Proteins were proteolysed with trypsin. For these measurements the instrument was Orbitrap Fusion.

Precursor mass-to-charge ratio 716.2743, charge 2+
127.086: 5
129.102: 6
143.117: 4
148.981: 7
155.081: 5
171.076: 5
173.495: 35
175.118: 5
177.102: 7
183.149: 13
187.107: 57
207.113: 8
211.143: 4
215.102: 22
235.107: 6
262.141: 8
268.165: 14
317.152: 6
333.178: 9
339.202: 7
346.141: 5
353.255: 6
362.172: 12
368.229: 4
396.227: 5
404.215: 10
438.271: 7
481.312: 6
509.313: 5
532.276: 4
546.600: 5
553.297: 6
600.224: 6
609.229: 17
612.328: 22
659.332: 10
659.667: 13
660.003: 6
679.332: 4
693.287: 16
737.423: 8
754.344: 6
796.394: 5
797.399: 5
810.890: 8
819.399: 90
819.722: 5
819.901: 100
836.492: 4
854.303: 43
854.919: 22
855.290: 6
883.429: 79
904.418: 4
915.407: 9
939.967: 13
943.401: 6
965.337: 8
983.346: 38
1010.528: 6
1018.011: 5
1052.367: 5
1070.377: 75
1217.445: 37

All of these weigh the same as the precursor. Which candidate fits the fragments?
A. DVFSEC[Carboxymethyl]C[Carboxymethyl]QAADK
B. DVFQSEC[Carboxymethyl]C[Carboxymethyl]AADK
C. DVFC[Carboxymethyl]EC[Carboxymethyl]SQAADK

A. Counting the matched b and y ions gives 12 for A, 9 for B and 9 for C.

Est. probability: 99%
Peak labels: 129.102 = y1-H2O, 187.107 = a2, 215.102 = b2, 262.141 = y2, 333.178 = y3, 362.172 = b3, 404.215 = y4, 532.276 = y5, 600.224 = y10-H2O(2+), 609.229 = y10(2+), 693.287 = y6, 854.303 = y7, 965.337 = y8-H2O, 983.346 = y8, 1052.367 = y9-H2O, 1070.377 = y9, 1217.445 = y10